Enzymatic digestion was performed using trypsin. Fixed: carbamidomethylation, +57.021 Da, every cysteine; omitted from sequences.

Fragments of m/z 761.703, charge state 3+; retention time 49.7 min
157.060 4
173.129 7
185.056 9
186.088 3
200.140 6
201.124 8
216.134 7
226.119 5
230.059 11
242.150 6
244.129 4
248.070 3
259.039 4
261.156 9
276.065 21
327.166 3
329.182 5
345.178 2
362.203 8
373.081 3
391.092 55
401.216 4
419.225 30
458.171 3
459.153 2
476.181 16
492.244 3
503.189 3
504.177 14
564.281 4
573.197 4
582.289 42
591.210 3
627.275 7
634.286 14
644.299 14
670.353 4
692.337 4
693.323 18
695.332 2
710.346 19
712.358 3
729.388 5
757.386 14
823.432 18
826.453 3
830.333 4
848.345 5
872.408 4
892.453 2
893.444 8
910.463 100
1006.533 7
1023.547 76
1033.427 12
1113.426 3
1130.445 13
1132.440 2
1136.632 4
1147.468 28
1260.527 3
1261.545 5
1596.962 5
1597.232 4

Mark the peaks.
910.46: y8, 1023.55: y9, 391.09: b3, 582.29: y5, 419.23: y4, 1147.47: b10, 276.07: b2, 710.35: y6, 693.32: y6-NH3, 823.43: y7, 476.18: a4, 504.18: b4, 1130.45: b10-NH3, 1033.43: b9, 261.16: y2, 362.20: y3, 893.44: y8-NH3, 201.12: int. IS, 173.13: int. IS-CO, 216.13: int. SK, 242.15: int. LQ, 848.35: b7, 329.18: int. SLQ, 692.34: y6-H2O, 830.33: b7-H2O, 401.22: y4-H2O, 244.13: y2-NH3, 564.28: y5-H2O, 1136.63: y10, 573.20: b5-H2O, 186.09: int. GQ, 591.21: b5, 248.07: a2, 492.24: int. SLQY, 373.08: b3-H2O, 345.18: y3-NH3, 892.45: y8-H2O

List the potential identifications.
CDDISKEGQNIISLQYGTNK (confidence 99%)

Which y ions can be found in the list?
y2, y3, y4, y5, y6, y7, y8, y9 and y10.

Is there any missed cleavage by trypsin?
The missed-cleavage count is 1, with no cut after K6.

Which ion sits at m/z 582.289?
That's y5 at m/z 582.289, in other words the last 5 residues (YGTNK), charge 1+.

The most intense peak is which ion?
m/z 910.463: y8, the last 8 residues (SLQYGTNK), charge 1+.